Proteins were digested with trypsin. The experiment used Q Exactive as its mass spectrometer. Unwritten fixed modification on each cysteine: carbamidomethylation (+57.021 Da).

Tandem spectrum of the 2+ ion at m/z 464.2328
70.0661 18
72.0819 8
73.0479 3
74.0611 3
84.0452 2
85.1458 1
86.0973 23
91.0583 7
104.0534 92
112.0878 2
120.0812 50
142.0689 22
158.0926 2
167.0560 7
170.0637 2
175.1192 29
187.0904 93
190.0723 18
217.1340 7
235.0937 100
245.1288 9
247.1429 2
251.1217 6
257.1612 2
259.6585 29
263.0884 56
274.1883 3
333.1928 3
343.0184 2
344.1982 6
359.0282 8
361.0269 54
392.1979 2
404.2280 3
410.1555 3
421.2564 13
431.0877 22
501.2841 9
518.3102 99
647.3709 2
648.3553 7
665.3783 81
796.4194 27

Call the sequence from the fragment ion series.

The uncharged mass of the precursor at m/z 464.2328 (2+) is 926.451 Da.

From a start of water plus a proton (19.018), the y ions read from the C-terminal end:
y1 175.1192: +156.1014 = R
y2 274.1883: +99.0691 = V
y3 421.2564: +147.0681 = F
y4 518.3102: +97.0538 = P
y5 665.3783: +147.0681 = F
y6 796.4194: +131.0411 = M
Whole peptide (MH+) minus the last y ion: 131.04 = M

b ladder (N-terminus first), start = proton (1.007):
b2 263.0884: +262.0811 = a mass that would fit D + F, or D + M(+15.99), or M + M
b3 410.1555: +147.0671 = F

MMFPFVR is the matched peptide, and its calculated mass is 926.451 Da.

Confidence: 0.99
Identified fragments:
70.0661,P immonium
72.0819,V immonium
104.0534,M immonium
112.0878,R-NH3 immonium
120.0812,F immonium
158.0926,y(1)-NH3+
175.1192,y(1)+
217.1340,FP-CO internal
235.0937,a(2)+
245.1288,FP internal
247.1429,FV internal
257.1612,y(2)-NH3+
259.6585,y(4)++
263.0884,b(2)+
274.1883,y(2)+
333.1928,y(5)++
344.1982,PFV internal
392.1979,FPF internal
404.2280,y(3)-NH3+
410.1555,b(3)+
421.2564,y(3)+
501.2841,y(4)-NH3+
518.3102,y(4)+
648.3553,y(5)-NH3+
665.3783,y(5)+
796.4194,y(6)+